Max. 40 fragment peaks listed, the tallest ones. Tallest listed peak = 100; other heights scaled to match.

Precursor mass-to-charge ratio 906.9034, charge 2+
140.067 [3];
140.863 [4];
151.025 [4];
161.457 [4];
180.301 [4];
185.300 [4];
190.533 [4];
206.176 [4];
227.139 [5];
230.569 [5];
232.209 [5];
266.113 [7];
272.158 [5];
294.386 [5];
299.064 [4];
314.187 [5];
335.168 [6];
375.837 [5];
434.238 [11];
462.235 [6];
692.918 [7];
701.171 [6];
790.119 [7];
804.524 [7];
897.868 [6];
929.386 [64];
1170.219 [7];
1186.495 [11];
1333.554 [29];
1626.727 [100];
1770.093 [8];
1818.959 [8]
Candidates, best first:
  EGPPVFEQP[+15.9949]EM[+15.9949]TYEK - 35%
Precursor neutral mass: 1811.792 Da
Annotation: [(1626.727, "y13"), (929.386, "y7"), (1333.554, "y10"), (1186.495, "y9"), (266.113, "b3-H2O"), (462.235, "b5-H2O")]

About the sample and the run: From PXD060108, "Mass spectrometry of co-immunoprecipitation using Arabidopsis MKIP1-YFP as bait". Source species: Arabidopsis thaliana. Recorded for this sample: strain: Col-0; extract: anti-YFP co-immunoprecipitate. Proteolysis: trypsin. Measurements were performed with Q Exactive as the instrument. The peak lists were processed by MaxQuant, which moves fragments of known charge to their 1+ m/z.